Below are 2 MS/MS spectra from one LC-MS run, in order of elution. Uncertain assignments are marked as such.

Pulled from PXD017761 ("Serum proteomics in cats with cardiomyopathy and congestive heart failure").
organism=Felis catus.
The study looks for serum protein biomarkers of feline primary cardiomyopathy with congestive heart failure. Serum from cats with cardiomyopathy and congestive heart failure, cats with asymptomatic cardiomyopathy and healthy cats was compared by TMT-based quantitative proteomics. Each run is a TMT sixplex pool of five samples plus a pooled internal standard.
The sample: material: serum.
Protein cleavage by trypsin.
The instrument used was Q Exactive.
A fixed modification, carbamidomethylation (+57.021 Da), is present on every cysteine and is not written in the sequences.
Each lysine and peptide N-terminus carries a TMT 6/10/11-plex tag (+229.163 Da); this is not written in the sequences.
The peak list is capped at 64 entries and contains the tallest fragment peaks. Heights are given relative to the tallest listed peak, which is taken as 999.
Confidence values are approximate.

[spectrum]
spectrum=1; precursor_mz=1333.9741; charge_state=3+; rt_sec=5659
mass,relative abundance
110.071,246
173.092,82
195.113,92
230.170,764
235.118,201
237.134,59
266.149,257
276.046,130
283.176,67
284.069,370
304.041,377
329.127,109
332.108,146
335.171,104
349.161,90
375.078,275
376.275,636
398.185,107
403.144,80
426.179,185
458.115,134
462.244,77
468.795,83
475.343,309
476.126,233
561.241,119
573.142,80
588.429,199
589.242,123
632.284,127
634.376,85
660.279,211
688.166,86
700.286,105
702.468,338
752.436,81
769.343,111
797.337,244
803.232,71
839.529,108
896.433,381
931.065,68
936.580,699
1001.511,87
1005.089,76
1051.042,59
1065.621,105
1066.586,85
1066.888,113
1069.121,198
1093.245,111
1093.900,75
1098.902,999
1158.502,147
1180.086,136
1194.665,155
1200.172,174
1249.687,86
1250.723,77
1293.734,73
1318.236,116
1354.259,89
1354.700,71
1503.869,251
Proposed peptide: no reliable match

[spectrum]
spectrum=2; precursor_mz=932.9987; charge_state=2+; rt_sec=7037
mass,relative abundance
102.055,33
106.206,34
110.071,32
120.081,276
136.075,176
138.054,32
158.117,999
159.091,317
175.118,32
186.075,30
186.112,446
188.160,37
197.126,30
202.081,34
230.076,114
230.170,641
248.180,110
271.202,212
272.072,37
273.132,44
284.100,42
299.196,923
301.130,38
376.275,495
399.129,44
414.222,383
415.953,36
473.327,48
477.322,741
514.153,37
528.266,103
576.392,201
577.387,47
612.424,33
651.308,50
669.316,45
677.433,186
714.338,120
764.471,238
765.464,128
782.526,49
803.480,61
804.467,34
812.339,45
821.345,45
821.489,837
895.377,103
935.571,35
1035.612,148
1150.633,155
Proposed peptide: unidentified